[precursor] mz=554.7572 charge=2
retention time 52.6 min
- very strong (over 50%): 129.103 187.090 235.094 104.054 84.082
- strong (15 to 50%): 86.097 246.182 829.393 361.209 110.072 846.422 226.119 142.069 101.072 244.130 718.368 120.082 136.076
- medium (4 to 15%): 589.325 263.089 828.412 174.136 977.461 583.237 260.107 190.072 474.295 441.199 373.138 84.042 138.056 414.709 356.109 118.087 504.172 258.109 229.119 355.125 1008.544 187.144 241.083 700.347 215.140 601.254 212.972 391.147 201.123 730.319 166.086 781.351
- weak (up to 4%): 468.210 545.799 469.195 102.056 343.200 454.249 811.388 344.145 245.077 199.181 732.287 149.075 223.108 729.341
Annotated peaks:
mz,ion
118.09,y1
246.18,y2
361.21,y3
474.30,y4
589.33,y5
718.37,y6
846.42,y7
977.46,y8
263.09,b2
391.15,b3
343.20,y3-H2O
700.35,y6-H2O
828.41,y7-H2O
829.39,y7-NH3
414.71,y7-H2O++
245.08,b2-H2O
373.14,b3-H2O
235.09,a2
344.15,int DID
84.08,K-NH3 immonium
86.10,L/I immonium
101.07,Q immonium
102.06,E immonium
104.05,M immonium
Best hit: MMQEDIDKV [firm]
Monoisotopic mass: 1107.4940 Da
Share of listed intensity explained: 48%
Bond coverage: 8 of 8
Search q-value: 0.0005
From protein: E3 ubiquitin-protein ligase DZIP3 (DZIP3, Q86Y13)
Location: 542-550
Taxon: Homo sapiens
Residues the ladder does not order: none

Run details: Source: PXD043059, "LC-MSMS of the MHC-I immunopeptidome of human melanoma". The biological material was derived from Homo sapiens. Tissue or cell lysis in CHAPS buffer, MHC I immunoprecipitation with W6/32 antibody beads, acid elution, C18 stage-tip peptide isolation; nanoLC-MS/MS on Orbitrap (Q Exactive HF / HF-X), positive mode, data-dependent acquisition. Conditions of this sample: extract: MHC class I immunoprecipitated peptides. Undigested sample; no protease applied.